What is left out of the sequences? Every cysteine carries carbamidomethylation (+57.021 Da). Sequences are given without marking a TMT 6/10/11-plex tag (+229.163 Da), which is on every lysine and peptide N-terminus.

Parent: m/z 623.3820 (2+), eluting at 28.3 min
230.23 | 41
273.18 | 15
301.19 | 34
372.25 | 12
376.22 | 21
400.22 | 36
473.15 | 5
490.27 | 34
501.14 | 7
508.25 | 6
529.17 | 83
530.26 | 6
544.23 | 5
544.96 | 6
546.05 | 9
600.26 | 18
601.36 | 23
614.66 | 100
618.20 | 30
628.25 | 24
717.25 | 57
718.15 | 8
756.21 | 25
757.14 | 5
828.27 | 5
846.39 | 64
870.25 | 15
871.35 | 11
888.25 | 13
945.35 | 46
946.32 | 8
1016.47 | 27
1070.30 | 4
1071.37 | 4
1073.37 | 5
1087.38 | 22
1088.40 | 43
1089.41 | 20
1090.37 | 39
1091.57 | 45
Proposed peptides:
#1 AVEVQNK - 99%
Formula: C49[13C]8H98N12[15N]2O16
Calculated mass: 1244.7494 Da
Matched intensity: 70%
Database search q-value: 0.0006
Residues whose order the peaks leave open: none
Annotated peaks:
a1+	273.18
b1+	301.19
a2+	372.25
y1+	376.22
b2+	400.22
y2+	490.27
a3+	501.14
b3+	529.17
b3+ 13C	530.26
y3-H2O+ or a4+	600.26
y3-NH3+	601.36
prec-H2O++	614.66
y3+	618.20
b4+	628.25
y4+	717.25
y4+ 13C	718.15
b5+	756.21
b5+ 13C	757.14
y5-H2O+	828.27
y5+	846.39
b6+	870.25
b6+ 13C	871.35
y6+	945.35
y6+ 13C	946.32

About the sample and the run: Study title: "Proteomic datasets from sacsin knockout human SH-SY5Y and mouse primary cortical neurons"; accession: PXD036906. organism=Mus musculus. The proteins underwent trypsin digestion. The technique used to fragment the peptides was CID. Low-resolution MS/MS; allow 0.5 m/z on fragment masses.